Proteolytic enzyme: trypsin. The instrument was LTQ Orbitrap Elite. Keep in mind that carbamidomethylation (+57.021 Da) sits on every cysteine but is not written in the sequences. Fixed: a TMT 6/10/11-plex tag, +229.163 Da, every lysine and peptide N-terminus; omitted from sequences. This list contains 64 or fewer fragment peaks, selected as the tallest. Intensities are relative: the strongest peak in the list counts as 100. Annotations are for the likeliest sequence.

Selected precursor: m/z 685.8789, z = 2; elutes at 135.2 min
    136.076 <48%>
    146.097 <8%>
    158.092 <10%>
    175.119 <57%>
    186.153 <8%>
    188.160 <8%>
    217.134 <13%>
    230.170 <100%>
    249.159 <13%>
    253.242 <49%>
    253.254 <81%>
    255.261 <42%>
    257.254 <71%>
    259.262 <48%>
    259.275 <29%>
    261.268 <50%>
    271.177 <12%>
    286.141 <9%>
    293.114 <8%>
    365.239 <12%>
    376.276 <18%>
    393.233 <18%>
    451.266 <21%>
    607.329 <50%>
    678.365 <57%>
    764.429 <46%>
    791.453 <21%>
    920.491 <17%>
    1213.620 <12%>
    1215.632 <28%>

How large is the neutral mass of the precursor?
Neutral mass: 1369.743 Da; formula: (m/z − 1.00728) × 2.

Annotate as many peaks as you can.
136.08 [immonium Y]; 158.09 [y1-17]; 175.12 [y1]; 230.17 [cleaved tag]; 271.18 [y2-17]; 286.14 [internal VDA]; 365.24 [a1]; 393.23 [b1]; 451.27 [y3]; 607.33 [b3]; 678.37 [b4]; 764.43 [y6]; 791.45 [b5]; 920.49 [b6]

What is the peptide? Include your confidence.
YVDAIEYLR
ID confidence: very strong, 99%

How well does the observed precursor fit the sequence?
Referenced to the computed m/z of 685.8795, the error is -0.9 ppm.